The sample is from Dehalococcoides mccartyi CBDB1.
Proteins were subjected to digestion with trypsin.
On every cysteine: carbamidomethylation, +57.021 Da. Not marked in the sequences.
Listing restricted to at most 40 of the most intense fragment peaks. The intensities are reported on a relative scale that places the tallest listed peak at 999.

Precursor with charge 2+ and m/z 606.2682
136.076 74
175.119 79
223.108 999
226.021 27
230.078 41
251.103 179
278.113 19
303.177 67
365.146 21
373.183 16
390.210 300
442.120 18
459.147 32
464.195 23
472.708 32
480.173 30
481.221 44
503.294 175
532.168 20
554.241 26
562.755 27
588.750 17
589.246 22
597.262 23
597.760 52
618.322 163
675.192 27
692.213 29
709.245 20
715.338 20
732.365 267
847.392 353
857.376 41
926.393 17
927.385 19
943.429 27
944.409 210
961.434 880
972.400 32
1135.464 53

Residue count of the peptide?
10 residues in total.

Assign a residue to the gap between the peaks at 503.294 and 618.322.
The residue matching the gap of 115.028 is aspartate (D), residue mass 115.027.

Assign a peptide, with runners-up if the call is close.
SYNDNDLSQR
Match confidence: firm, 99%

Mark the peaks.
223.108 is a2 | 961.434 is y8 | 847.392 is y7 | 390.210 is y3 | 732.365 is y6 | 944.409 is y8-NH3 | 251.103 is b2 | 503.294 is y4 | 618.322 is y5 | 175.119 is y1 | 136.076 is imm. Y | 303.177 is y2 | 597.760 is p-NH3 2+ | 481.221 is y8 2+ | 230.078 is ND internal | 459.147 is NDND internal | 472.708 is y8-NH3 2+ | 480.173 is b4 | 692.213 is b6-NH3 | 943.429 is y8-H2O | 562.755 is y9 2+ | 554.241 is y9-NH3 2+ | 597.262 is p-H2O 2+ | 365.146 is b3 | 715.338 is y6-NH3 | 709.245 is b6 | 278.113 is YN internal | 373.183 is y3-NH3